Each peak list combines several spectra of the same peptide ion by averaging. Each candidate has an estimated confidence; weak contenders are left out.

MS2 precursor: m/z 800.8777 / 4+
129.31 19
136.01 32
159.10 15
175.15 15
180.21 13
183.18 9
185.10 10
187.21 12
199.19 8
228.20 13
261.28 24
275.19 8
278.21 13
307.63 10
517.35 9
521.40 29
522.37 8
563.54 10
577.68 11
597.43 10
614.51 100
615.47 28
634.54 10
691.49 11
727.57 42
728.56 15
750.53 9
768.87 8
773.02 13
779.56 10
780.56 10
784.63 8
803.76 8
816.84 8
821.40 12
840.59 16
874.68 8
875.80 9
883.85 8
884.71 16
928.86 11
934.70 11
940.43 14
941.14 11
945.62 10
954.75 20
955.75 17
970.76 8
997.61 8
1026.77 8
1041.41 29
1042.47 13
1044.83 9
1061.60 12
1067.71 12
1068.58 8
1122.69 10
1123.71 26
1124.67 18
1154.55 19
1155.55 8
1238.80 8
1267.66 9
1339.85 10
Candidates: {"HHWSMC[Carbamidomethyl]SDILN[Deamidated]YSNTDGNINILPTLQR": "50%", "HHWSMC[Carbamidomethyl]SDILNYSN[Deamidated]TDGNINILPTLQR": "30%", "HHWSMC[Carbamidomethyl]SDILNYSNTDGN[Deamidated]INILPTLQR": "10%", "HHWSMC[Carbamidomethyl]SDILNYSNTDGNIN[Deamidated]ILPTLQR": "10%"}
The peaks do not settle the modification site.
Annotated peaks (top candidate):
129.31 19 none
136.01 32 imm(Y)
159.10 15 imm(W)
175.15 15 y1
180.21 13 none
183.18 9 none
185.10 10 none
187.21 12 none
199.19 8 none
228.20 13 none
261.28 24 none
275.19 8 b2
278.21 13 none
307.63 10 none
517.35 9 y4
521.40 29 b8^2
522.37 8 none
563.54 10 none
577.68 11 none
597.43 10 y5-NH3
614.51 100 y5
615.47 28 y5 M+1
634.54 10 b10^2
691.49 11 none
727.57 42 y6
728.56 15 y6 M+1
750.53 9 none
768.87 8 none
773.02 13 none
779.56 10 none
780.56 10 none
784.63 8 none
803.76 8 none
816.84 8 b13^2
821.40 12 b6-H2O
840.59 16 y7
874.68 8 none
875.80 9 none
883.85 8 none
884.71 16 none
928.86 11 none
934.70 11 none
940.43 14 none
941.14 11 none
945.62 10 none
954.75 20 y8
955.75 17 none
970.76 8 none
997.61 8 none
1026.77 8 none
1041.41 29 b8
1042.47 13 b8 M+1
1044.83 9 none
1061.60 12 none
1067.71 12 y9
1068.58 8 y9 M+1
1122.69 10 none
1123.71 26 none
1124.67 18 none
1154.55 19 b9
1155.55 8 b9 M+1
1238.80 8 y11
1267.66 9 b10
1339.85 10 none

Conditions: Sample source (organism): Zea mays. Fragmentation type: HCD. Fragment tolerance: 0.5 m/z.